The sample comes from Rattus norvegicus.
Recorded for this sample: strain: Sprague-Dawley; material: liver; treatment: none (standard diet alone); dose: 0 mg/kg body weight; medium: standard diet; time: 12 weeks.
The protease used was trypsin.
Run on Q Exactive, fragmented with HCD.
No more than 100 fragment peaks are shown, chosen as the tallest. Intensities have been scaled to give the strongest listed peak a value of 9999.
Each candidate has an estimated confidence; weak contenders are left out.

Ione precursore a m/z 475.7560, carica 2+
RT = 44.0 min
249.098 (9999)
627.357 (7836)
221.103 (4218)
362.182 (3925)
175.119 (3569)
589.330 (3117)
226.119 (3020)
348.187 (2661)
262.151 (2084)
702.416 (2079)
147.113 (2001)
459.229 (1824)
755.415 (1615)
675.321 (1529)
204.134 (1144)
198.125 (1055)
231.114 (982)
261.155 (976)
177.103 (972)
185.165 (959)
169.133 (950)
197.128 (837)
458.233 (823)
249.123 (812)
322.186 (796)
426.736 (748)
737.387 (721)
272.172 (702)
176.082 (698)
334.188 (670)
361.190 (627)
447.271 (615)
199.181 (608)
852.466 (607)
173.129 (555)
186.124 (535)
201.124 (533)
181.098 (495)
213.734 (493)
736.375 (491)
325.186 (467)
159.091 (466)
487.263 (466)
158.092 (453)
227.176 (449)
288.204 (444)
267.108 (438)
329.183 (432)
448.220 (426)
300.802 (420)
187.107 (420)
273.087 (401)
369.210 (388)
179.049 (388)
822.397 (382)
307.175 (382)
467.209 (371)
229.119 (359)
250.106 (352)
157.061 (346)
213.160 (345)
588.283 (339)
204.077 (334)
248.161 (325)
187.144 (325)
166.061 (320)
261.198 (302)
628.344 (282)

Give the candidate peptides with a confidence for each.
{"[Gln->pyro-Glu]-QHLLQSGGK": 0.99}

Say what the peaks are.
147.113 → y1
204.134 → y2
261.155 → y3
348.187 → y4
589.330 → y6
702.416 → y7
249.098 → b2
362.182 → b3
186.124 → y2-H2O
187.107 → y2-NH3
221.103 → a2
334.188 → a3
199.181 → int(LL-CO)
227.176 → int(LL)
329.183 → int(LQS)

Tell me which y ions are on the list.
y1, y2, y3, y4, y6 and y7.

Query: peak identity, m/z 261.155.
The identity of the m/z 261.155 peak is y3: the last 3 residues (GGK), charge 1+.